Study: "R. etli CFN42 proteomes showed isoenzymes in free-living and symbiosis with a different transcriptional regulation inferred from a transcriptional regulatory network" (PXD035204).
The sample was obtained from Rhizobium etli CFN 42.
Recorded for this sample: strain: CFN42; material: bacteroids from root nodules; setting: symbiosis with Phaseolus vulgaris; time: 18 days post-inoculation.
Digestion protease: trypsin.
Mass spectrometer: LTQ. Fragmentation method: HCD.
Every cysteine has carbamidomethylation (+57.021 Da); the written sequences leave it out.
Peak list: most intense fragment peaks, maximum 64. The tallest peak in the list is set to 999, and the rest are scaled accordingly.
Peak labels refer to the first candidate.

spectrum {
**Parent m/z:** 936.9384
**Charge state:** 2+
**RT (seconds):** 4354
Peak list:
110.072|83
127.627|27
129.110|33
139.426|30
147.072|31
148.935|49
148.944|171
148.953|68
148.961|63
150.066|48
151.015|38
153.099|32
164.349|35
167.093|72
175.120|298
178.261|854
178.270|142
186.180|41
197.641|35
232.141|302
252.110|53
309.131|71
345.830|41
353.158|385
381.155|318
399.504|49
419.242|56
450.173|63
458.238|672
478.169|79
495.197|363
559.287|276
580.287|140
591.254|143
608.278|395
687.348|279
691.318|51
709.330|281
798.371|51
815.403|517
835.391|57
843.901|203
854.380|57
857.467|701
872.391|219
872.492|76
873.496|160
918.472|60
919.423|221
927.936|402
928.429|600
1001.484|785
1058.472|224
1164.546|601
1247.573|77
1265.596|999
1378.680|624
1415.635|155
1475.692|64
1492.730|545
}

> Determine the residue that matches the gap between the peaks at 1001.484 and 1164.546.
The gap comes to 163.062. The residue that fits is tyrosine (Y), residue mass 163.063.

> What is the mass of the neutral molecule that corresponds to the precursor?
That works out to 1871.862 Da: (m/z − 1.00728) × 2.

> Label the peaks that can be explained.
175.120 (y1 +R), 232.141 (y2 +G), 458.238 (y4 +PE), 559.287 (y5 +T), 687.348 (y6 +Q), 815.403 (y7 +Q), 1001.484 (y8 +W), 1164.546 (y9 +Y), 1265.596 (y10 +T), 1378.680 (y11 +L), 1492.730 (y12 +N), 843.901 (y14²⁺ +GH), 381.155 (b4), 495.197 (b5 +N), 608.278 (b6 +L), 709.330 (b7 +T), 872.391 (b8 +Y), 1058.472 (b9 +W), 1415.635 (b12 +QQT), 798.371 (y7-NH3), 1247.573 (y10-H2O), 1475.692 (y12-NH3), 835.391 (y14-NH3²⁺), 478.169 (b5-NH3), 591.254 (b6-NH3), 691.318 (b7-H2O), 854.380 (b8-H2O), 353.158 (a4), 580.287 (a6), 927.936 (p-H2O²⁺), 928.429 (p-NH3²⁺), 252.110 (int. HN), 309.131 (int. GHN), 110.072 (immonium H)

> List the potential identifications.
{"GEGHNLTYWQQTPEGR": "99%"}

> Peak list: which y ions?
y1, y2, y4, y5, y6, y7, y8, y9, y10, y11, y12 and y14.